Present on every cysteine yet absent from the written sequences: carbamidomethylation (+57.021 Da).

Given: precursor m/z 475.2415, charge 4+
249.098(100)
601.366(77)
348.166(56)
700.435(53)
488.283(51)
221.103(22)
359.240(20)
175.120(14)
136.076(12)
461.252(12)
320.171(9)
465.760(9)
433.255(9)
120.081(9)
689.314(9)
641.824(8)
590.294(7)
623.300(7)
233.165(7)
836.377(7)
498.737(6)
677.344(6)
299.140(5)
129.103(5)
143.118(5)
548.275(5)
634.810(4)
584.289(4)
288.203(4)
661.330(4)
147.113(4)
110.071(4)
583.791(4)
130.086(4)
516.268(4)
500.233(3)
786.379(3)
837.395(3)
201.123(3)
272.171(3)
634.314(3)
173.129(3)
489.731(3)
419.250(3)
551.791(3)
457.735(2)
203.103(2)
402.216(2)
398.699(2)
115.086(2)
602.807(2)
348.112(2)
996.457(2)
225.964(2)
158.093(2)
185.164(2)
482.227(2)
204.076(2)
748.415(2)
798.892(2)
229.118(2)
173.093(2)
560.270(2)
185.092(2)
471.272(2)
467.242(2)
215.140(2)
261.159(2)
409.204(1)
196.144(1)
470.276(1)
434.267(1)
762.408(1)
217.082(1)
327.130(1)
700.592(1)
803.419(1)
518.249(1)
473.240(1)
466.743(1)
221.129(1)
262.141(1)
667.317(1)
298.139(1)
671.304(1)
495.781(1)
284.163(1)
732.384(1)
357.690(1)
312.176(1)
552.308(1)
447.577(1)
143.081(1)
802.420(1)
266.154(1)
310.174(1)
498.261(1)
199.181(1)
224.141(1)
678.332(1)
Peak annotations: 175.120 -> y1 +R | 312.176 -> y2 +H | 398.699 -> y6++ | 996.457 -> y8 +EA | 498.737 -> y8++ | 548.275 -> y9++ +V | 583.791 -> y10++ +A | 634.314 -> y11++ +T | 798.892 -> y14++ +SEI | 203.103 -> b2 +TT | 518.249 -> b5 +VSE | 732.384 -> b7 +IT | 803.419 -> b8 +A | 158.093 -> y1-NH3 | 489.731 -> y8-H2O++ | 551.791 -> y10-CH4SO++ | 185.092 -> b2-H2O | 284.163 -> b3-H2O | 500.233 -> b5-H2O | 110.071 -> imm. H | 584.289 -> y10++ 13C
Candidate: TTVSEITAVEASHM(ox)LHR
Estimated confidence: 90%
Mass error: +0.3 ppm
Measured neutral mass: 1896.937 Da
Cleavage: one end was not made by the enzyme
Order taken from the database: S4-E5, E10-A11, S12-L15

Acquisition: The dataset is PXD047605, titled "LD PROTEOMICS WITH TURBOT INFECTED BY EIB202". The analysed material came from Scophthalmus maximus. The sample: material: liver lipid droplets; time: 48 hours post-injection; treatment: PBS injection (control). Digestion of the proteins employed trypsin. MS2 spectra: HCD, acquired on Q Exactive HF.